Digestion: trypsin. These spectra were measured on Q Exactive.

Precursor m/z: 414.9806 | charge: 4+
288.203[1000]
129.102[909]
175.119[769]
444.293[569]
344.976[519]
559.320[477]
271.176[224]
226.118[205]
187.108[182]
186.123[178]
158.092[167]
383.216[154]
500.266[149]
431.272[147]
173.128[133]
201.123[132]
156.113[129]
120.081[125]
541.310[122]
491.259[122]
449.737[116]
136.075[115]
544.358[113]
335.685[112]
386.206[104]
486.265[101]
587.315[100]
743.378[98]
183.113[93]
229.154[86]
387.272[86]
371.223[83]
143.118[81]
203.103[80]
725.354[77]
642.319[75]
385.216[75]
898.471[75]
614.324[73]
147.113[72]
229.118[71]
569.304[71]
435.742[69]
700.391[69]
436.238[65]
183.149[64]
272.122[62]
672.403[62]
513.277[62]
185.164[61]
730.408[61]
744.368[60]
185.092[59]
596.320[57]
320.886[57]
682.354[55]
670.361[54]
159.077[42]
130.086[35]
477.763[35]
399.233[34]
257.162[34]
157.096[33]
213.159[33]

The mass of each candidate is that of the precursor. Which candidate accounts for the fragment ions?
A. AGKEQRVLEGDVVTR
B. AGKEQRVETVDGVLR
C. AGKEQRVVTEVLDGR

B, namely AGKEQRVETVDGVLR. Matching the b and y ions to the spectrum gives 6 for A, 13 for B and 7 for C.

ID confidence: 99%
Annotated peaks: 175.12: y1, 288.20: y2, 387.27: y3, 444.29: y4, 559.32: y5, 257.16: b3, 386.21: b4, 670.36: b6, 335.69: b6(2+), 385.22: b7(2+), 898.47: b8, 449.74: b8(2+), 500.27: b9(2+), 158.09: y1-NH3, 271.18: y2-NH3, 541.31: y5-H2O, 371.22: y7-H2O(2+), 435.74: y8-H2O(2+), 436.24: y8-NH3(2+), 120.08: b3-H2O(2+), 185.09: b4-NH3(2+), 491.26: b9-H2O(2+), 129.10: internal GV-CO, 157.10: internal GV, 173.13: internal TV-CO, 183.11: internal TV-H2O, 185.16: internal VL-CO, 186.12: internal GK, 201.12: internal TV, 213.16: internal VL, 229.12: internal VE, 272.12: internal VDG, 486.27: internal RVET, 513.28: internal EQRV